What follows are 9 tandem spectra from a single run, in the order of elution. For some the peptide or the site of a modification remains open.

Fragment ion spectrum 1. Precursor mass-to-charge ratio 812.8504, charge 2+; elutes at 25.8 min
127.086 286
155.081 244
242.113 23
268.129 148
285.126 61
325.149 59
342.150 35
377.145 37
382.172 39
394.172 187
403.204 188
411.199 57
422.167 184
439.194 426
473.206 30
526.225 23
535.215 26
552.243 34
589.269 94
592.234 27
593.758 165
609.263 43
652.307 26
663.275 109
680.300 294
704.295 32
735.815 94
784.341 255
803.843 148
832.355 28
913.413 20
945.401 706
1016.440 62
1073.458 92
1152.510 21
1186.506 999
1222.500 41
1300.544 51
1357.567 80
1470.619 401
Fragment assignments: 127.09 a2, 155.08 b2, 242.11 int P(ox)GA, 268.13 b3, 325.15 b4, 382.17 int PP(ox)GN, 403.20 y4, 411.20 a5, 422.17 b5-NH3, 439.19 b5, 473.21 y10++, 526.23 int P(ox)GNP(ox)GA, 535.22 b6-NH3, 552.24 b6, 589.27 y6, 592.23 b7-NH3, 593.76 y13++, 609.26 b7, 652.31 a8, 663.28 b8-NH3, 680.30 b8, 704.30 y7, 735.82 y16++, 784.34 y17++, 803.84 parent-H2O++, 832.36 y9, 945.40 y10, 1016.44 y11, 1073.46 y12, 1186.51 y13, 1222.50 b14, 1300.54 y14, 1357.57 y15, 1470.62 y16
Best match: GPP(ox)GNP(ox)GAP(ox)GADADGGNR
Conf.: 0.75
Other possibilities: none of these, 0.25

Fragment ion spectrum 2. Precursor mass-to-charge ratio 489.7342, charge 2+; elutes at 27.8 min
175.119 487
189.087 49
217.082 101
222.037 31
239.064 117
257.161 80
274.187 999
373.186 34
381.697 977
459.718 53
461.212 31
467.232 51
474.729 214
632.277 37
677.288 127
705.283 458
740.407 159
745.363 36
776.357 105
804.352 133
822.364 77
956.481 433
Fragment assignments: 175.12 y1, 189.09 a2, 217.08 b2, 239.06 int SE(na), 257.16 y2-NH3, 274.19 y2, 373.19 y6-NH3++, 381.70 y6++, 632.28 y5-NH3, 677.29 a6, 705.28 b6, 745.36 y6-NH3, 776.36 a7, 804.35 b7
Best match: SEIHSEVR and a sodium ion in place of a proton (+21.982 Da), position not fixed by the fragments
Conf.: 0.90

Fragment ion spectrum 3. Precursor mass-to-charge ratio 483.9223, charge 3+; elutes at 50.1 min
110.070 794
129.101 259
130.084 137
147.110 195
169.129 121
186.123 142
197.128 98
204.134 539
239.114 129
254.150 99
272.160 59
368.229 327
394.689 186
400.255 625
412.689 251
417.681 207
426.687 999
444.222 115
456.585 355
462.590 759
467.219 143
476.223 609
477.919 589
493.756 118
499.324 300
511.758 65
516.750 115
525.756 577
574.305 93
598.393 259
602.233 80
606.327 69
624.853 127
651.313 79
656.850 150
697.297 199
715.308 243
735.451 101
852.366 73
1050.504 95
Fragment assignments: 110.07 immonium H, 129.10 y1-H2O, 130.08 y1-NH3, 186.12 y2-H2O, 197.13 int VP, 204.13 y2, 239.11 b2, 254.15 int PVG, 368.23 y7++, 400.26 y4, 417.68 b7-H2O++, 426.69 b7++, 462.59 parent-CH4SO+++, 467.22 b8-H2O++, 476.22 b8++, 477.92 parent-H2O+++, 499.32 y5, 516.75 b9-H2O++, 525.76 b9++, 598.39 y6, 606.33 y11++, 624.85 y12-CH4SO++, 651.31 b6-CH4SO, 656.85 y12++, 697.30 b6-H2O, 715.31 b6, 735.45 y7, 852.37 b7, 1050.50 b9
Best match: HTM(ox)ESLHVVPVGK
Conf.: 0.75
Other possibilities: none of these, 0.25

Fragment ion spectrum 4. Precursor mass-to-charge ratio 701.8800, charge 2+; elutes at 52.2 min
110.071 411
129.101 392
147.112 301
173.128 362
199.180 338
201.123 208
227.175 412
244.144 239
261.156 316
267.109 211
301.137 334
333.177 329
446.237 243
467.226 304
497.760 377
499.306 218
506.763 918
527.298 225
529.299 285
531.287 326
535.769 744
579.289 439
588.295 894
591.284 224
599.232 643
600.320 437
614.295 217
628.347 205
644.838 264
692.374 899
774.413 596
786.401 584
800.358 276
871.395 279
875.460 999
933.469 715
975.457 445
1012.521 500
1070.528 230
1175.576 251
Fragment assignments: 110.07 immonium H, 129.10 y1-H2O, 147.11 y1, 199.18 a2, 227.18 b2, 261.16 y2, 446.24 y4, 497.76 y10-H2O++, 499.31 a4, 506.76 y10++, 527.30 b4, 579.29 y11-H2O++, 588.30 y11++, 628.35 b5, 644.84 y12++, 692.37 parent-H2O++, 774.41 y8, 875.46 y9, 1012.52 y10, 1175.58 y11
Best match: LLYHTGGTLGQNK as its M+1 isotope
Conf.: 0.99
Elemental formula: C62H100N18O19; Share of listed intensity explained: 55%

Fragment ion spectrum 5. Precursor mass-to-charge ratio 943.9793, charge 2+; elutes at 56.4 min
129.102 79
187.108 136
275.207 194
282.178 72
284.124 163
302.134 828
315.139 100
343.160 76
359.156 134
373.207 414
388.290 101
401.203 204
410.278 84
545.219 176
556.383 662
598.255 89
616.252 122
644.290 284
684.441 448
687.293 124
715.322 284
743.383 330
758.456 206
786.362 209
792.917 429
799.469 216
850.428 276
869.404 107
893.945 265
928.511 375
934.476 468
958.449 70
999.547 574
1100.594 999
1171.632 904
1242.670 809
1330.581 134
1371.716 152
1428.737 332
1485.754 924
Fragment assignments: 129.10 y1-H2O, 187.11 b2, 275.21 y2, 284.12 b3-H2O, 302.13 b3, 343.16 int VGGE, 359.16 int SDVG, 373.21 a4, 388.29 y3, 401.20 b4, 410.28 int PALK, 556.38 y5, 644.29 b7, 684.44 y7, 715.32 b8, 743.38 y16++, 786.36 b9, 792.92 y17++, 799.47 y8, 850.43 y18++, 869.40 b10-H2O, 893.95 y19++, 928.51 y9, 934.48 parent-H2O++, 958.45 b11, 999.55 y10, 1100.59 y11, 1171.63 y12, 1242.67 y13, 1330.58 b15, 1371.72 y14, 1428.74 y15, 1485.75 y16
Best match: VSDVGGEAATAEDGAPALKK as its M+1 isotope
Conf.: 0.99
Elemental formula: C79H132N22O31; Share of listed intensity explained: 93%

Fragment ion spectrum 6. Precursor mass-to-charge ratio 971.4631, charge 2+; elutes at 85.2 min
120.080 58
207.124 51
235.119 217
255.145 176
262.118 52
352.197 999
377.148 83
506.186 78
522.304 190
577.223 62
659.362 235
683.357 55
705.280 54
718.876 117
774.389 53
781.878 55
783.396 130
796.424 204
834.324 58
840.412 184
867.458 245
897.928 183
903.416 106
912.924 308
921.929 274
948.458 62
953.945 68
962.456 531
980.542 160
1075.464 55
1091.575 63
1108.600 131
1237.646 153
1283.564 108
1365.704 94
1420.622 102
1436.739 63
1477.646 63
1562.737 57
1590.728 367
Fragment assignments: 120.08 immonium F, 207.12 int PH-CO, 235.12 int PH, 255.15 y2, 262.12 b2, 352.20 y3, 377.15 b3, 506.19 b4, 522.30 y5, 577.22 b5, 659.36 y6, 683.36 y12++, 705.28 b6, 718.88 y13++, 774.39 y14-H2O++, 783.40 y14++, 796.42 y7, 834.32 b7, 867.46 y8, 897.93 y16++, 912.92 b16++, 962.46 parent-H2O++, 980.54 y9, 1075.46 b9, 1091.58 y10-NH3, 1108.60 y10, 1237.65 y11, 1283.56 b11, 1365.70 y12, 1420.62 b12, 1436.74 y13, 1477.65 b13, 1562.74 a14, 1590.73 b14
Best match: FNDEAQQ(deam)QLAHHGLPHV
Conf.: 0.99
Elemental formula: C85H124N26O27; Share of listed intensity explained: 88%

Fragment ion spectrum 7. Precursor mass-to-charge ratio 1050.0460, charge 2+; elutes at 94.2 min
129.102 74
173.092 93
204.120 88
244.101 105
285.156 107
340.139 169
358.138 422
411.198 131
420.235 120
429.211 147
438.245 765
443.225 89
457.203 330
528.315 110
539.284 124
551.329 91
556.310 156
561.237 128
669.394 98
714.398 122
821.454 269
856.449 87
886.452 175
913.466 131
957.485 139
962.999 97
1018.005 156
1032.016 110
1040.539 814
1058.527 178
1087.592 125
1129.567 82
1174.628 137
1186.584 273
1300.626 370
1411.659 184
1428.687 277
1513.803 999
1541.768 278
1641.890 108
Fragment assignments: 358.14 b3, 429.21 a4, 457.20 b4, 821.45 y16++, 1040.54 parent-H2O++, 1087.59 y11, 1174.63 y12, 1513.80 y15, 1641.89 y16
Best match: ENNVKPIESPSMSGGLLAVR as its M+1 isotope
Conf.: 0.65
Other possibilities: none of these, 0.35

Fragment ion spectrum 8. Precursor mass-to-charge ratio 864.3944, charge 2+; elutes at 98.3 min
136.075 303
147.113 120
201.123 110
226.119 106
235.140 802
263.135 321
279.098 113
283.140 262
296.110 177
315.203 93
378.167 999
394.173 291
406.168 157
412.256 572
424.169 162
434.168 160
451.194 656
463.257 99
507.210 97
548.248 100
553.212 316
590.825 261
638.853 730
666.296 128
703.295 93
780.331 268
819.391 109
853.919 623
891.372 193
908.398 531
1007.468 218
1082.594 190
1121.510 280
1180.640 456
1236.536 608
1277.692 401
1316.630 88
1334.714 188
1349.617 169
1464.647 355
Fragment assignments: 136.08 immonium Y, 147.11 y1, 279.10 int YD, 296.11 y2, 378.17 b3, 424.17 y3, 507.21 int YDID, 553.21 y4, 666.30 y5, 703.30 b6-NH3, 819.39 b7, 891.37 y7-NH3, 908.40 y7, 1007.47 y8, 1121.51 y9, 1236.54 y10, 1349.62 y11, 1464.65 y12
Best match: VYDIDNVQNIEQC(mmts)K as its M+1 isotope
Conf.: 0.99
Elemental formula: C72H115N19O26S2; Share of listed intensity explained: 42%

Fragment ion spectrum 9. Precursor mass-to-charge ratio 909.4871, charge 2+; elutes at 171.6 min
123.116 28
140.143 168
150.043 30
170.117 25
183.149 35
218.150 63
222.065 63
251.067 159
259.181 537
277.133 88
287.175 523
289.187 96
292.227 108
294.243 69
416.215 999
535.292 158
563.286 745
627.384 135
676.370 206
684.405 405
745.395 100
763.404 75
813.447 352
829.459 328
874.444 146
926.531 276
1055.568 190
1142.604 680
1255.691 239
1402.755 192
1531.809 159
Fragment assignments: 218.15 y2, 259.18 a2, 287.18 b2, 289.19 y3, 416.22 b3, 535.29 a4, 563.29 b4, 627.38 y7, 676.37 b5, 684.41 y8, 745.40 b6-H2O, 763.40 b6, 813.45 y9, 926.53 y10, 1055.57 y11, 1142.60 y12, 1255.69 y13, 1402.76 y14, 1531.81 y15
Best match: (+26)-IFEFLSEIEGPAGLAAK
Conf.: 0.85
Other possibilities: none of these, 0.15
Share of listed intensity explained: 83%

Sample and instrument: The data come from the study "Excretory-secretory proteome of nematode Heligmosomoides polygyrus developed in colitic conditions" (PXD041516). Organism: Heligmosomoides polygyrus bakeri. The study compares the excretory-secretory proteins of Heligmosomoides polygyrus bakeri fourth-stage larvae, males and females, that developed in mice with dextran sulphate sodium-induced colitis or in untreated control mice. Larvae were collected six days after infection, cultured by sex, and their secreted proteins identified by LC-MS/MS. Sample conditions: material: excretory-secretory products; time: L4 stage (6 days post infection). The protease used was trypsin. Acquisition instrument: LTQ Orbitrap Elite.